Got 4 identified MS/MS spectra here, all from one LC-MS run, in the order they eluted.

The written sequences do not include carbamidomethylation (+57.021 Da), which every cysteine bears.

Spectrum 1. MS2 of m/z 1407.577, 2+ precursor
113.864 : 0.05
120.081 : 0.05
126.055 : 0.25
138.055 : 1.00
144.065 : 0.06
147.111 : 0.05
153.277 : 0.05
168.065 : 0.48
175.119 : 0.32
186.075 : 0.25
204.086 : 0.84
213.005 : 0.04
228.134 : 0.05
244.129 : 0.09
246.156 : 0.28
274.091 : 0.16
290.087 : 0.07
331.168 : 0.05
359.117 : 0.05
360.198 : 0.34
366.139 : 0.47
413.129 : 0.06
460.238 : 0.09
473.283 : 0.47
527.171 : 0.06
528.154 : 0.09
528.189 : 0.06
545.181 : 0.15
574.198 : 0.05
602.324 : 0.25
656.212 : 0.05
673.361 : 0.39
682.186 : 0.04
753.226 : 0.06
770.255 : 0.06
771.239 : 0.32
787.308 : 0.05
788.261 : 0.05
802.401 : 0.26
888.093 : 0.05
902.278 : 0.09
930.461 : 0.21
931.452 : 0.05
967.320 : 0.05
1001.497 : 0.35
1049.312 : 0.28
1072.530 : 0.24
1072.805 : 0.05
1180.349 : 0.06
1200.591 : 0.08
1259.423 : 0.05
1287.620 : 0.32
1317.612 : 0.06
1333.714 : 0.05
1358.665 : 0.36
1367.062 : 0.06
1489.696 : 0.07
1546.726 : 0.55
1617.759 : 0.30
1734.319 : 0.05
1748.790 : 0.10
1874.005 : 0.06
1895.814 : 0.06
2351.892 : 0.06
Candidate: QDDADQDMM[Oxidation]MAGMASQAAQEAEINAR
Estimated probability: 95%
Protein: Laminin subunit gamma-1 (LAMC1, P11047)
Position in protein: 1479-1504
Assigned peaks:
113.864 : 0.05 <n/a>
120.081 : 0.05 <n/a>
126.055 : 0.25 <n/a>
138.055 : 1.00 <n/a>
144.065 : 0.06 <n/a>
147.111 : 0.05 <n/a>
153.277 : 0.05 <n/a>
168.065 : 0.48 <n/a>
175.119 : 0.32 <y1>
186.075 : 0.25 <n/a>
204.086 : 0.84 <n/a>
213.005 : 0.04 <n/a>
228.134 : 0.05 <internal-IN>
244.129 : 0.09 <n/a>
246.156 : 0.28 <y2>
274.091 : 0.16 <n/a>
290.087 : 0.07 <n/a>
331.168 : 0.05 <n/a>
359.117 : 0.05 <b3>
360.198 : 0.34 <y3>
366.139 : 0.47 <n/a>
413.129 : 0.06 <b4-NH3>
460.238 : 0.09 <n/a>
473.283 : 0.47 <y4>
527.171 : 0.06 <b5-H2O>
528.154 : 0.09 <b5-NH3>
528.189 : 0.06 <n/a>
545.181 : 0.15 <b5>
574.198 : 0.05 <n/a>
602.324 : 0.25 <y5>
656.212 : 0.05 <b6-NH3>
673.361 : 0.39 <y6>
682.186 : 0.04 <n/a>
753.226 : 0.06 <n/a>
770.255 : 0.06 <b7-H2O>
771.239 : 0.32 <b7-NH3>
787.308 : 0.05 <n/a>
788.261 : 0.05 <b7>
802.401 : 0.26 <y7>
888.093 : 0.05 <n/a>
902.278 : 0.09 <b8-NH3>
930.461 : 0.21 <y8>
931.452 : 0.05 <n/a>
967.320 : 0.05 <n/a>
1001.497 : 0.35 <y9>
1049.312 : 0.28 <b9-NH3>
1072.530 : 0.24 <y10>
1072.805 : 0.05 <n/a>
1180.349 : 0.06 <b10-NH3>
1200.591 : 0.08 <y11>
1259.423 : 0.05 <n/a>
1287.620 : 0.32 <y12>
1317.612 : 0.06 <n/a>
1333.714 : 0.05 <n/a>
1358.665 : 0.36 <y13>
1367.062 : 0.06 <n/a>
1489.696 : 0.07 <y14>
1546.726 : 0.55 <y15>
1617.759 : 0.30 <y16>
1734.319 : 0.05 <n/a>
1748.790 : 0.10 <y17>
1874.005 : 0.06 <n/a>
1895.814 : 0.06 <y18>
2351.892 : 0.06 <n/a>

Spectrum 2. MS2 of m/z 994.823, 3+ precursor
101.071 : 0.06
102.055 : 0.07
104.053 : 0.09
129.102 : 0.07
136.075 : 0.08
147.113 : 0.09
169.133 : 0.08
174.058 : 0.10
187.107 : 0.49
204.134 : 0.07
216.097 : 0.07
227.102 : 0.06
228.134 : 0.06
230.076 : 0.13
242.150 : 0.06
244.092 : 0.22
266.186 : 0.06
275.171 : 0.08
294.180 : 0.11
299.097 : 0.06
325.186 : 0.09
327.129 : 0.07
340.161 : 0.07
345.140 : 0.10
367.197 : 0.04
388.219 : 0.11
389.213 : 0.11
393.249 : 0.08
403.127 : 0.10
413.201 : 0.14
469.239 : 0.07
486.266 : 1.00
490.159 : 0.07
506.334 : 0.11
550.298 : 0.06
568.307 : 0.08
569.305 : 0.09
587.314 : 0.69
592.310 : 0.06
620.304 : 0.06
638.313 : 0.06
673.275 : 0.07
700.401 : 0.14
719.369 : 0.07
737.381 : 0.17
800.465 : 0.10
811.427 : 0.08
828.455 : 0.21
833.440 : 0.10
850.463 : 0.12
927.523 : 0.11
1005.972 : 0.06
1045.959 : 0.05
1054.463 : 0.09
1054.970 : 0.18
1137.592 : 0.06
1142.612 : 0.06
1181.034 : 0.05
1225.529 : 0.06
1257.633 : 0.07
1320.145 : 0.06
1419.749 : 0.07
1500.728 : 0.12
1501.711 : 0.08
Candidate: ENTPPVVISADQMVNEDSQVQITPNQK with an M+1 precursor
Estimated probability: 90%
Protein: Telomere-associated protein RIF1 (RIF1, Q5UIP0)
Position in protein: 1386-1412
Assigned peaks:
101.071 : 0.06 <imm. Q>
102.055 : 0.07 <a1>
104.053 : 0.09 <imm. M>
129.102 : 0.07 <y1-H2O>
136.075 : 0.08 <n/a>
147.113 : 0.09 <y1>
169.133 : 0.08 <n/a>
174.058 : 0.10 <n/a>
187.107 : 0.49 <n/a>
204.134 : 0.07 <n/a>
216.097 : 0.07 <a2>
227.102 : 0.06 <n/a>
228.134 : 0.06 <internal-QV>
230.076 : 0.13 <n/a>
242.150 : 0.06 <internal-QI>
244.092 : 0.22 <b2>
266.186 : 0.06 <n/a>
275.171 : 0.08 <y2>
294.180 : 0.11 <internal-PPV>
299.097 : 0.06 <n/a>
325.186 : 0.09 <n/a>
327.129 : 0.07 <b3-H2O>
340.161 : 0.07 <internal-PNQ>
345.140 : 0.10 <b3>
367.197 : 0.04 <n/a>
388.219 : 0.11 <n/a>
389.213 : 0.11 <y3>
393.249 : 0.08 <internal-PPVV>
403.127 : 0.10 <n/a>
413.201 : 0.14 <n/a>
469.239 : 0.07 <y4-NH3>
486.266 : 1.00 <y4>
490.159 : 0.07 <n/a>
506.334 : 0.11 <internal-PPVVI>
550.298 : 0.06 <n/a>
568.307 : 0.08 <n/a>
569.305 : 0.09 <y5-H2O>
587.314 : 0.69 <y5>
592.310 : 0.06 <n/a>
620.304 : 0.06 <b6-H2O>
638.313 : 0.06 <b6>
673.275 : 0.07 <n/a>
700.401 : 0.14 <y6>
719.369 : 0.07 <b7-H2O>
737.381 : 0.17 <b7>
800.465 : 0.10 <n/a>
811.427 : 0.08 <y7-NH3>
828.455 : 0.21 <y7>
833.440 : 0.10 <b8-NH3>
850.463 : 0.12 <b8>
927.523 : 0.11 <y8>
1005.972 : 0.06 <n/a>
1045.959 : 0.05 <n/a>
1054.463 : 0.09 <n/a>
1054.970 : 0.18 <n/a>
1137.592 : 0.06 <n/a>
1142.612 : 0.06 <y10>
1181.034 : 0.05 <n/a>
1225.529 : 0.06 <n/a>
1257.633 : 0.07 <y11>
1320.145 : 0.06 <n/a>
1419.749 : 0.07 <n/a>
1500.728 : 0.12 <y13>
1501.711 : 0.08 <n/a>

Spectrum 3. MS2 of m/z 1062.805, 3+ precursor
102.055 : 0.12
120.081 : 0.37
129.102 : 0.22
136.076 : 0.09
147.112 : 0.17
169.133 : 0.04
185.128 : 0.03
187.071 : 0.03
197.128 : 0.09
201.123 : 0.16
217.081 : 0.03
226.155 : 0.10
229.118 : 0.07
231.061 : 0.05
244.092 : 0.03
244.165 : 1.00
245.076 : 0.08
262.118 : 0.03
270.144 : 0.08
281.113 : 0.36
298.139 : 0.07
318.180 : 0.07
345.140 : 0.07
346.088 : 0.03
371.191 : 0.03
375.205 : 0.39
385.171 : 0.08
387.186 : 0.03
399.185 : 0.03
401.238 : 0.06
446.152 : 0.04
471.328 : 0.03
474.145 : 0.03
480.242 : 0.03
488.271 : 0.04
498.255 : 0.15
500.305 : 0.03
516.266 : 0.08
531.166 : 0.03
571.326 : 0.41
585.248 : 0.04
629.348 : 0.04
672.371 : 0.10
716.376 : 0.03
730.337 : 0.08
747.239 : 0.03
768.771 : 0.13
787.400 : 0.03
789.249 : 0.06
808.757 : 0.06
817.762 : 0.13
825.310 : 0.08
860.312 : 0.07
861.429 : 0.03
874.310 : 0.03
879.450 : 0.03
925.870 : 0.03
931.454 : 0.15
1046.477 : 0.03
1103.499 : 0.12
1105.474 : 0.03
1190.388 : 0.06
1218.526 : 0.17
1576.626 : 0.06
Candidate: EVSSLLSYTQDLTGDGDGEDGDGSDTPVMPK with an M+1 precursor
Estimated probability: 90%
Protein: DNA (cytosine-5)-methyltransferase 3B (DNMT3B, Q9UBC3)
Position in protein: 59-89
Assigned peaks:
102.055 : 0.12 <a1>
120.081 : 0.37 <n/a>
129.102 : 0.22 <y1-H2O>
136.076 : 0.09 <imm. Y>
147.112 : 0.17 <y1>
169.133 : 0.04 <internal-PV-CO>
185.128 : 0.03 <n/a>
187.071 : 0.03 <internal-GE>
197.128 : 0.09 <internal-PV>
201.123 : 0.16 <a2>
217.081 : 0.03 <internal-DT>
226.155 : 0.10 <y2-H2O>
229.118 : 0.07 <b2>
231.061 : 0.05 <n/a>
244.092 : 0.03 <internal-QD>
244.165 : 1.00 <y2>
245.076 : 0.08 <internal-ED>
262.118 : 0.03 <n/a>
270.144 : 0.08 <n/a>
281.113 : 0.36 <n/a>
298.139 : 0.07 <b3-H2O>
318.180 : 0.07 <n/a>
345.140 : 0.07 <internal-TQD>
346.088 : 0.03 <n/a>
371.191 : 0.03 <n/a>
375.205 : 0.39 <y3>
385.171 : 0.08 <b4-H2O>
387.186 : 0.03 <internal-DLTG>
399.185 : 0.03 <n/a>
401.238 : 0.06 <internal-SSLL>
446.152 : 0.04 <n/a>
471.328 : 0.03 <n/a>
474.145 : 0.03 <n/a>
480.242 : 0.03 <n/a>
488.271 : 0.04 <a5>
498.255 : 0.15 <b5-H2O>
500.305 : 0.03 <n/a>
516.266 : 0.08 <b5>
531.166 : 0.03 <n/a>
571.326 : 0.41 <y5>
585.248 : 0.04 <n/a>
629.348 : 0.04 <b6>
672.371 : 0.10 <y6>
716.376 : 0.03 <b7>
730.337 : 0.08 <n/a>
747.239 : 0.03 <n/a>
768.771 : 0.13 <n/a>
787.400 : 0.03 <y7>
789.249 : 0.06 <n/a>
808.757 : 0.06 <n/a>
817.762 : 0.13 <n/a>
825.310 : 0.08 <n/a>
860.312 : 0.07 <n/a>
861.429 : 0.03 <b8-H2O>
874.310 : 0.03 <n/a>
879.450 : 0.03 <b8>
925.870 : 0.03 <n/a>
931.454 : 0.15 <y9>
1046.477 : 0.03 <y10>
1103.499 : 0.12 <y11>
1105.474 : 0.03 <n/a>
1190.388 : 0.06 <n/a>
1218.526 : 0.17 <y12>
1576.626 : 0.06 <y16>

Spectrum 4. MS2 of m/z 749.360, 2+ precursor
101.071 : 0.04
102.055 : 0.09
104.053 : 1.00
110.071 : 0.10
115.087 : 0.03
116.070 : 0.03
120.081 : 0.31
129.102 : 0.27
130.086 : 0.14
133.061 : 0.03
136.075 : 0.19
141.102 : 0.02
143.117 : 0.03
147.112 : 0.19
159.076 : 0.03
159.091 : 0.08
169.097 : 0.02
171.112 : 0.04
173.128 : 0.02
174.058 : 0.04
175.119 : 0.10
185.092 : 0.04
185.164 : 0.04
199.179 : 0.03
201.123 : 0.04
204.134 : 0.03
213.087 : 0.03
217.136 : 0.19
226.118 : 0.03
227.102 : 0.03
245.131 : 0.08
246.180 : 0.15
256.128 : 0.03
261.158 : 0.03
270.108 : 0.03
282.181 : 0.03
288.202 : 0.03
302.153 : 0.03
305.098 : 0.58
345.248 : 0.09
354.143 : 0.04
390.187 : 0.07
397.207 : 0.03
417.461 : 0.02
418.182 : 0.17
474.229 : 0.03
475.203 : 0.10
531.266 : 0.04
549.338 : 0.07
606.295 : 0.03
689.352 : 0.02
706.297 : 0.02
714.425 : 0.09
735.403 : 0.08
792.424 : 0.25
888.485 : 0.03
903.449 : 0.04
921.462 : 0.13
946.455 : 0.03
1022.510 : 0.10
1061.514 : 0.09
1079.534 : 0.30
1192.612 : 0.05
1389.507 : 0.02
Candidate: [Carbamyl]-MMLGTEGGEGFVVK
Estimated probability: 99%
Protein: Heterogeneous nuclear ribonucleoprotein H (HNRNPH1, P31943)
Position in protein: 1-14
Assigned peaks:
101.071 : 0.04 <n/a>
102.055 : 0.09 <imm. E>
104.053 : 1.00 <imm. M>
110.071 : 0.10 <n/a>
115.087 : 0.03 <n/a>
116.070 : 0.03 <n/a>
120.081 : 0.31 <imm. F>
129.102 : 0.27 <y1-H2O>
130.086 : 0.14 <y1-NH3>
133.061 : 0.03 <n/a>
136.075 : 0.19 <n/a>
141.102 : 0.02 <n/a>
143.117 : 0.03 <internal-LG-CO>
147.112 : 0.19 <y1>
159.076 : 0.03 <internal-GT>
159.091 : 0.08 <n/a>
169.097 : 0.02 <n/a>
171.112 : 0.04 <internal-LG>
173.128 : 0.02 <n/a>
174.058 : 0.04 <n/a>
175.119 : 0.10 <n/a>
185.092 : 0.04 <n/a>
185.164 : 0.04 <n/a>
199.179 : 0.03 <n/a>
201.123 : 0.04 <n/a>
204.134 : 0.03 <n/a>
213.087 : 0.03 <n/a>
217.136 : 0.19 <internal-ML-CO>
226.118 : 0.03 <n/a>
227.102 : 0.03 <n/a>
245.131 : 0.08 <internal-ML>
246.180 : 0.15 <y2>
256.128 : 0.03 <n/a>
261.158 : 0.03 <n/a>
270.108 : 0.03 <n/a>
282.181 : 0.03 <n/a>
288.202 : 0.03 <n/a>
302.153 : 0.03 <internal-MLG>
305.098 : 0.58 <n/a>
345.248 : 0.09 <y3>
354.143 : 0.04 <n/a>
390.187 : 0.07 <n/a>
397.207 : 0.03 <n/a>
417.461 : 0.02 <n/a>
418.182 : 0.17 <n/a>
474.229 : 0.03 <n/a>
475.203 : 0.10 <n/a>
531.266 : 0.04 <y11-H2O^2+>
549.338 : 0.07 <y5>
606.295 : 0.03 <n/a>
689.352 : 0.02 <n/a>
706.297 : 0.02 <n/a>
714.425 : 0.09 <n/a>
735.403 : 0.08 <y7>
792.424 : 0.25 <y8>
888.485 : 0.03 <n/a>
903.449 : 0.04 <y9-H2O>
921.462 : 0.13 <y9>
946.455 : 0.03 <n/a>
1022.510 : 0.10 <y10>
1061.514 : 0.09 <y11-H2O>
1079.534 : 0.30 <y11>
1192.612 : 0.05 <y12>
1389.507 : 0.02 <n/a>

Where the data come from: Organism: Homo sapiens. The sample: method: strong cation exchange fractionation; extract: strong cation exchange peptide fraction; fraction: SCX fraction 2. Digestion enzyme: trypsin. The peptide ions were fragmented by HCD.